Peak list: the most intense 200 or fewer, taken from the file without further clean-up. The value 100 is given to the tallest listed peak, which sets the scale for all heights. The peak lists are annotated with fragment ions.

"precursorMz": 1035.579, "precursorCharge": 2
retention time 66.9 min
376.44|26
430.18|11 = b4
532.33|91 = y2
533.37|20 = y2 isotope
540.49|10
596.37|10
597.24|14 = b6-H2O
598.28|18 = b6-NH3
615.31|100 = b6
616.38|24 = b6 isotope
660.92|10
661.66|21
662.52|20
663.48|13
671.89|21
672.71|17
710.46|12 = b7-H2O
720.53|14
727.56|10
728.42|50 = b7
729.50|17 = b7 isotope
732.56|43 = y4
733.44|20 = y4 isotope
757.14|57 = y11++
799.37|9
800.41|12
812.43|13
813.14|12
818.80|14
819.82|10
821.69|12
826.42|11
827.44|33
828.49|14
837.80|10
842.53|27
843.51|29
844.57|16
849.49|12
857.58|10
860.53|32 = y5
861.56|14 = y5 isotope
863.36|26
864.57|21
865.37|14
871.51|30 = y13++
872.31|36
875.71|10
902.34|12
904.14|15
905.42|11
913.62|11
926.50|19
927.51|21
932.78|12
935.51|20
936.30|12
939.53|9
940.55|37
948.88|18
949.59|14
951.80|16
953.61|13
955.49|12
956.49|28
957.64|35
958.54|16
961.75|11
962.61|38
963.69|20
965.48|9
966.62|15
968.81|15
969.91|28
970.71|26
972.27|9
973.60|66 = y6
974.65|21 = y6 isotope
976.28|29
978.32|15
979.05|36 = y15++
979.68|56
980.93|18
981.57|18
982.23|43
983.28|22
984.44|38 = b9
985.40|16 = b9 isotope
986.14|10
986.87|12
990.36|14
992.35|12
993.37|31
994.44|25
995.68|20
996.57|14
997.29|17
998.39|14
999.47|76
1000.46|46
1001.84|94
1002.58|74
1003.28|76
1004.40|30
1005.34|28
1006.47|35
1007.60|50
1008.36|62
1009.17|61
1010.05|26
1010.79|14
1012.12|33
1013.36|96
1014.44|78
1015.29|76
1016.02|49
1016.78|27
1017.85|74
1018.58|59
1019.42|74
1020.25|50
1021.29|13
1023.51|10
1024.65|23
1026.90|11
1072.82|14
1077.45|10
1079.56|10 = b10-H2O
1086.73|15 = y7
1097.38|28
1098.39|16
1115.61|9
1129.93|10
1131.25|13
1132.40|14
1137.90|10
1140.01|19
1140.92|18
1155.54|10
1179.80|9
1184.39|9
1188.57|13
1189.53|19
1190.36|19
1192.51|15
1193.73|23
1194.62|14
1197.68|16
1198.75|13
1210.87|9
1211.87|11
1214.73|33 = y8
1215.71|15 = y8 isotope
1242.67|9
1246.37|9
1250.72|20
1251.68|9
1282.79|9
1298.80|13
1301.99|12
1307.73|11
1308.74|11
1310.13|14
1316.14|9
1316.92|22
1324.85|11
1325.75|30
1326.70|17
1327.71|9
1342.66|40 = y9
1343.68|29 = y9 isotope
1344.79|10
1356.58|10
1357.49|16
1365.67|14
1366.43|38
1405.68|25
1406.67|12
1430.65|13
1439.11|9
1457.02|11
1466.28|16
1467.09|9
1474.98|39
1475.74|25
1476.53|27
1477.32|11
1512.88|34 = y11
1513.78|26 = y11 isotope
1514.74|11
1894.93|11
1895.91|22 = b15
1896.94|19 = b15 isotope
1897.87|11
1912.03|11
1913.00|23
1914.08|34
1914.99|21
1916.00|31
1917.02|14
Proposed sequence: [+42.0106]-ASQTQGIQQLLQAEK[+229.1629]R
Match probability: 0.99
Other possibilities: none close
Modifications: acetylation on the N-terminus and a TMT 6/10/11-plex tag on K15
Molecular formula: C85[13C]4H153N26[15N]O29
Calculated monoisotopic mass: 2069.1432 Da
Bond coverage: 13 of 15
Protein: V-type proton ATPase subunit G 2 (Atp6v1g2, Q9WTT4)
Protein positions: 2-17
Organism: Mus musculus
Neutral mass: 2069.143 Da

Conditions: In terms of species, the sample is from Mus musculus. Experimental condition: method: TMT labelled, phosphopeptide enrichment, LC-MS/MS. Proteolytic enzyme: trypsin. Fragmentation technique: CID. Fragment masses are of low resolution, good to about 0.5 m/z.